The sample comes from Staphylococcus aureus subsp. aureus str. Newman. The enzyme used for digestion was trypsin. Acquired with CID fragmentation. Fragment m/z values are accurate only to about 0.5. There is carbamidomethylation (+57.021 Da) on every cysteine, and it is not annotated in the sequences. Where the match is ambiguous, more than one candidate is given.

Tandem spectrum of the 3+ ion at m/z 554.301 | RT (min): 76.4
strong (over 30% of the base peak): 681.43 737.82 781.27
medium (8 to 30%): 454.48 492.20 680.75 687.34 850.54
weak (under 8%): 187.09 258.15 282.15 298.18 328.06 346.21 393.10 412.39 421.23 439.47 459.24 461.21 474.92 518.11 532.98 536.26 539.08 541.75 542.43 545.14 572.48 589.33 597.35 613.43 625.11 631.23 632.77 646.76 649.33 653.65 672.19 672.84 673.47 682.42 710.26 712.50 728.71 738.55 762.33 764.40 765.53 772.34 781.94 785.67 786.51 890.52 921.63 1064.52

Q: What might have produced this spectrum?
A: VSLPGITEK[Label:13C(6)15N(2)]DAEDIR[Label:13C(6)15N(4)]
Est. probability: 99%

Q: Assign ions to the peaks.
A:
y2 298.18
y11^2 632.77
y12^2 681.43
y13^2 737.82
y13^3 492.20
y14^2 781.27
b2 187.09
b12^2 625.11
b3-H2O 282.15
b5 or y12^3 454.48

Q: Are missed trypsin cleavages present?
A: Zero missed sites.